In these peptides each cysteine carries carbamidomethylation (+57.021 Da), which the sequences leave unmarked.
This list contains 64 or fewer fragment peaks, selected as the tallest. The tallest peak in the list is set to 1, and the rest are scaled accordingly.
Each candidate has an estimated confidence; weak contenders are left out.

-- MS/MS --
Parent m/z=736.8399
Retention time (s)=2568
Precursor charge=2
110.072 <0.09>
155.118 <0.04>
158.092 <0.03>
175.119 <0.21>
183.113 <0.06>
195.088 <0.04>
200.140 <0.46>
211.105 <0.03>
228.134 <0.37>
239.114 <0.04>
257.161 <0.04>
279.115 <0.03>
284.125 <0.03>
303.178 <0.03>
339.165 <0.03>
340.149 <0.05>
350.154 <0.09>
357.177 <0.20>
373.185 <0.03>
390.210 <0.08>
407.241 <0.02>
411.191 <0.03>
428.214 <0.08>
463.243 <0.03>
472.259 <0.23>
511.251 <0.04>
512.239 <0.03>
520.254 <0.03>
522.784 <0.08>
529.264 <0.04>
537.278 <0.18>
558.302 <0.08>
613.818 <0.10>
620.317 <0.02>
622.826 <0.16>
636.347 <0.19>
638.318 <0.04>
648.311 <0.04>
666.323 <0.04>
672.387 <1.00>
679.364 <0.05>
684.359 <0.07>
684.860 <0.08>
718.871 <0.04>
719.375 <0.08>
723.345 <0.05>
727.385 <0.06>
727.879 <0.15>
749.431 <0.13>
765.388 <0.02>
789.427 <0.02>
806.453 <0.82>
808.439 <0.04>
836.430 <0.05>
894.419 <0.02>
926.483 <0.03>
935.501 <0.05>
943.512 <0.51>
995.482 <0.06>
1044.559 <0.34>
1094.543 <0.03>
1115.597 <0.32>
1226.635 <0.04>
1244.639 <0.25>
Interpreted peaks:
* 175.119 = y1 +R
* 765.388 = y6
* 894.419 = y7 +E
* 995.482 = y8 +T
* 1094.543 = y9 +V
* 158.092 = y1-NH3
Best hit: GSSM(+15.99)VTETVFENR
Match confidence: fairly high, 90%
Modifications: oxidation on M4
Elemental formula: C60H97N17O24S
Share of listed intensity explained: 5%
Neutral mass: 1471.665 Da

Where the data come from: The sample originates from Moorella thermoacetica ATCC 39073. Digestion of the proteins employed trypsin. Note that the data were acquired on Orbitrap Fusion Lumos with HCD fragmentation.